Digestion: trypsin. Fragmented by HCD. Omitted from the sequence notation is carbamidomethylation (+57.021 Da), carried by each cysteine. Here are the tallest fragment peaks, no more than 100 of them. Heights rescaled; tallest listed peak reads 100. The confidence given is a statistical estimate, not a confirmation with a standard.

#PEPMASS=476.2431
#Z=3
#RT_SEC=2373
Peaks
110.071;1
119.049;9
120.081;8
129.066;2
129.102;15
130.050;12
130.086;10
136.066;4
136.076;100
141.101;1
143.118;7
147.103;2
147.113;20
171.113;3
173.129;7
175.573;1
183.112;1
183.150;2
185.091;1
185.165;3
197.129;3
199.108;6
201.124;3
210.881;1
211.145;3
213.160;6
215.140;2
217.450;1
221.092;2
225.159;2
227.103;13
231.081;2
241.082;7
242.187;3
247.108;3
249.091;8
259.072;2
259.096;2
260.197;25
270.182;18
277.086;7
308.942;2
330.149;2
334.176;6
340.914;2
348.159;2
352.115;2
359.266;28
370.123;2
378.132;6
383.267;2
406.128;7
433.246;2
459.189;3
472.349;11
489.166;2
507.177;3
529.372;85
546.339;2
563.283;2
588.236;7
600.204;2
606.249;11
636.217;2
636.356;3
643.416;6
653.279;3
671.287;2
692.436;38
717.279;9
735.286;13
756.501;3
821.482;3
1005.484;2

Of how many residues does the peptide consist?
12 residues in total.

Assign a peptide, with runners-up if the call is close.
VTM[+15.9949]EEEYGLVLK
Probability: 99%

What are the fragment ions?
147.11 y1 | 260.20 y2 | 359.27 y3 | 472.35 y4 | 529.37 y5 | 692.44 y6 | 821.48 y7 | 201.12 b2 | 348.16 b3 | 606.25 b5 | 735.29 b6 | 129.10 y1-H2O | 130.09 y1-NH3 | 242.19 y2-H2O | 183.11 b2-H2O | 330.15 b3-H2O | 459.19 b4-H2O | 588.24 b5-H2O | 671.29 b6-CH4SO | 717.28 b6-H2O | 173.13 a2 | 143.12 internal GL-CO | 171.11 internal GL | 185.17 internal LV-CO | 213.16 internal LV | 221.09 internal YG | 231.08 internal TM[+15.9949]-H2O | 249.09 internal TM[+15.9949] | 270.18 internal GLV | 277.09 internal M[+15.9949]E | 334.18 internal YGL | 378.13 internal TM[+15.9949]E | 383.27 internal GLVL | 406.13 internal M[+15.9949]EE | 433.25 internal YGLV | 507.18 internal TM[+15.9949]EE | 136.08 immonium Y